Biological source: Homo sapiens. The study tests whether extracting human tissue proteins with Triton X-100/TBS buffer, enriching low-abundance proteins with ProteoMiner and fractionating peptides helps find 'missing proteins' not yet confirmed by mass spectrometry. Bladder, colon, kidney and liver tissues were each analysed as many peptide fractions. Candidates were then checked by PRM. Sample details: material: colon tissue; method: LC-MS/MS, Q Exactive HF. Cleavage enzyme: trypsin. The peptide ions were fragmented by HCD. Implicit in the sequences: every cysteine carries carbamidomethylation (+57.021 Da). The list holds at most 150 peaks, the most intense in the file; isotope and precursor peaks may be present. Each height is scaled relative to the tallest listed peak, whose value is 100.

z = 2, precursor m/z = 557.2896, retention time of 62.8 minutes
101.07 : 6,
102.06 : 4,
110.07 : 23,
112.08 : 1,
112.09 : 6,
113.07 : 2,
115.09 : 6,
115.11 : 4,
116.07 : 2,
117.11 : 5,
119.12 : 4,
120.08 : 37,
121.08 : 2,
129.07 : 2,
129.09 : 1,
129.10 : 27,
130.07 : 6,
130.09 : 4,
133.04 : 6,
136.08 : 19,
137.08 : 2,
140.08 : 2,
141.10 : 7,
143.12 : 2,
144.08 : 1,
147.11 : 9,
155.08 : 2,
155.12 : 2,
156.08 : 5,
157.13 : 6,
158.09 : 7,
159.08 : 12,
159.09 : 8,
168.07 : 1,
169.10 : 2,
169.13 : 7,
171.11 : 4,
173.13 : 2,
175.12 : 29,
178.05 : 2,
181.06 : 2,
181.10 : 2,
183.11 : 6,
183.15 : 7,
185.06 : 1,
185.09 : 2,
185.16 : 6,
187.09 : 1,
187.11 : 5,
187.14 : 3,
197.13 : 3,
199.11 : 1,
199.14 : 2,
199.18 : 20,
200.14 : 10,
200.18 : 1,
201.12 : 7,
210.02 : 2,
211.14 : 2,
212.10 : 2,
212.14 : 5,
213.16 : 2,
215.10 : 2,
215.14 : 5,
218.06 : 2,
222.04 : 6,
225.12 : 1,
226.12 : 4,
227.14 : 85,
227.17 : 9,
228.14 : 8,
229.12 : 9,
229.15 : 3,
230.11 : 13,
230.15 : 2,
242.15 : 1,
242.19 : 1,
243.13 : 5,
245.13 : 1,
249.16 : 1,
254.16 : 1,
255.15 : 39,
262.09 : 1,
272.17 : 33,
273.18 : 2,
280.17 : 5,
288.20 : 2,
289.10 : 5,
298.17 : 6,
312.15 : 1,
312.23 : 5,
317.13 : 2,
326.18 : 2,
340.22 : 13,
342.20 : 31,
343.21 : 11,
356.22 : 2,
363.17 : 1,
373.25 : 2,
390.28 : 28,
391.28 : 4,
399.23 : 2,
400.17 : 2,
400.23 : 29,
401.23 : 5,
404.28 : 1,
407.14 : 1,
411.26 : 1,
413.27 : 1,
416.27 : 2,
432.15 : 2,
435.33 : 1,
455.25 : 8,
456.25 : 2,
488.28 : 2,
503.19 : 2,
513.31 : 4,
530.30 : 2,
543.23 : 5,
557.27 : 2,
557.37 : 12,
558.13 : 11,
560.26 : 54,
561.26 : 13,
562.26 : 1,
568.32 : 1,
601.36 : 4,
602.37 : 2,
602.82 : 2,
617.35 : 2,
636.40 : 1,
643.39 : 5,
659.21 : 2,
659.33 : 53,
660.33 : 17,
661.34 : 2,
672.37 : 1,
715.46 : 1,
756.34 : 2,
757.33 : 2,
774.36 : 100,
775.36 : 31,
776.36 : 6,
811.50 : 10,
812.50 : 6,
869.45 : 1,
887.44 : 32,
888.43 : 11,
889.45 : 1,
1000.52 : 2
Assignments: 175.12 is y1 +R, 272.17 is y2 +P, 400.23 is y4 +GA, 560.26 is y5 +C, 659.33 is y6 +V, 774.36 is y7 +D, 887.44 is y8 +L, 1000.52 is y9 +L, 227.14 is b2 +(+42.01)-AL, 340.22 is b3 +L, 455.25 is b4 +D, 158.09 is y1-NH3, 254.16 is y2-H2O, 255.15 is y2-NH3, 326.18 is y3-NH3, 543.23 is y5-NH3, 756.34 is y7-H2O, 757.33 is y7-NH3, 199.14 is a2, 312.23 is a3, 101.07 is int(GA-CO), 129.07 is int(GA), 141.10 is int(AP-CO), 169.10 is int(AP), 187.11 is int(DV-CO), 199.18 is int(LL-CO), 201.12 is int(LD-CO), 215.10 is int(DV), 218.06 is int(CG), 226.12 is int(GAP), 227.17 is int(LL), 229.12 is int(LD), 289.10 is int(CGA), 317.13 is int(VCG), 342.20 is int(LLD), 432.15 is int(DVCG), 112.09 is imm. R-NH3, 133.04 is imm. C(cam), 200.18 is int(LL-CO) 13C, 228.14 is b2 13C, 273.18 is y2 13C, 343.21 is int(LLD) 13C, 401.23 is y4 13C, 456.25 is b4 13C, 561.26 is y5 13C, 562.26 is y5 13C2, 660.33 is y6 13C, 775.36 is y7 13C, 776.36 is y7 13C2
Likeliest peptide: (+42.01)-ALLDVCGAPR 0.99
PTMs: acetylation on the N-terminus | Monoisotopic mass: 1112.5648 Da | Mass error: -0.2 ppm | Matched intensity: 61% | Backbone bonds with an ion: 8 of 9 | Order not fixed by the main ion series: G7-A8